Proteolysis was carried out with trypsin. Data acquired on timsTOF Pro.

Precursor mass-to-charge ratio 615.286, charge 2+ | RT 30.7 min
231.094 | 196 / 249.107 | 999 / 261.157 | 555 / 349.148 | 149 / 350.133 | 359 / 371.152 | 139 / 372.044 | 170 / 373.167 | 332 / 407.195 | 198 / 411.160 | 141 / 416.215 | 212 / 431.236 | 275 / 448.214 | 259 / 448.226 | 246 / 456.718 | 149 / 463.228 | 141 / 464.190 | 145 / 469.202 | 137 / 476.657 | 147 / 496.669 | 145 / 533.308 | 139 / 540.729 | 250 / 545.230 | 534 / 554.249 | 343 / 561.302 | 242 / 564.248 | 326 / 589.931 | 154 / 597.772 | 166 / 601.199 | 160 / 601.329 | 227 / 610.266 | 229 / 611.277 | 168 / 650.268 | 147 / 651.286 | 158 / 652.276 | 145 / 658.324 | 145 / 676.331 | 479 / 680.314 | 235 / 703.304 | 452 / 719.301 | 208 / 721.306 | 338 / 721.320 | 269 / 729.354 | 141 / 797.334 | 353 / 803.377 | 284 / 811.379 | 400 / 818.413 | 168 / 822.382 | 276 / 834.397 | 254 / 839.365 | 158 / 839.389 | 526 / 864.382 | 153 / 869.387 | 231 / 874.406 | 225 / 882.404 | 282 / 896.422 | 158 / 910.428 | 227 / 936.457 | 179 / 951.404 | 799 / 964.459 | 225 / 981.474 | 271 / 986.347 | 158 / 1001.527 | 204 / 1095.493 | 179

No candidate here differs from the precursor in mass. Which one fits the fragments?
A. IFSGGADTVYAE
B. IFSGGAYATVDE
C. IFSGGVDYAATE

Answer C: IFSGGVDYAATE. Series b and y, matched ions: 1 for A, 1 for B and 8 for C.

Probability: 0.99
What each peak is: 249.107 is y2, 951.404 is y10-H2O, 261.157 is b2, 839.389 is b8, 676.331 is b7, 350.133 is internal DYA, 554.249 is y5, 373.167 is y4-H2O, 981.474 is b10, 561.302 is b6, 910.428 is b9, 407.195 is internal YAAT, 231.094 is y2-H2O, 864.382 is y9-H2O, 349.148 is internal FSGG, 658.324 is b7-H2O, 533.308 is a6